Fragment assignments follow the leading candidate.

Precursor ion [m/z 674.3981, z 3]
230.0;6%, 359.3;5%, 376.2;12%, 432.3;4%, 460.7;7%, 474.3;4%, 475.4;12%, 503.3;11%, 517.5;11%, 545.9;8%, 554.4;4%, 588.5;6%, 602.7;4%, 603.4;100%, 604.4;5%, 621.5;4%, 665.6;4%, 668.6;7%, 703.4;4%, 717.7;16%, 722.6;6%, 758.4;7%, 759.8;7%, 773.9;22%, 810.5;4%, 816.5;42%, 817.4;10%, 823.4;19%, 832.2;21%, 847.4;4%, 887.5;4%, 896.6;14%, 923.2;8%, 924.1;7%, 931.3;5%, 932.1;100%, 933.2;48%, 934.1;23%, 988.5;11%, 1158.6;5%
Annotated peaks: 376.2: y1; 432.3: b3^2+; 460.7: b4^2+; 475.4: y2; 517.5: b5^2+; 545.9: b6^2+; 588.5: y3; 603.4: b7^2+; 668.6: precursor-18^3+; 717.7: b8^2+; 758.4: y9^2+; 773.9: b9^2+; 816.5: y4; 817.4: y4 iso1; 823.4: b10^2+; 832.2: y10^2+; 931.3: y5; 988.5: y6; 1158.6: y8
Proposed peptide: [TMT6plex]-EFK[TMT6plex]GLGDC[Nethylmaleimide]LVK[TMT6plex] (0.99)
Modified residues: a TMT 6/10/11-plex tag on the N-terminus, a TMT 6/10/11-plex tag on K3, N-ethylmaleimide on C8 and a TMT 6/10/11-plex tag on K11
Molecular formula: C84[13C]12H156N17[15N]3O24S
Calculated mass: 2020.1636 Da
Precursor error: +4.4 ppm
Matched intensity: 54%
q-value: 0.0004
Neutral mass: 2020.172 Da
Residues the ladder does not order: none

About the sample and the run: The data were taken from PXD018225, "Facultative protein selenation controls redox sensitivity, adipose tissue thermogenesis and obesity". The sample analysed here came from Mus musculus. Proteins were cut into peptides with trypsin. Fragmentation by CID; spectra measured on LTQ Orbitrap Velos. Low-resolution MS/MS; allow 0.5 m/z on fragment masses.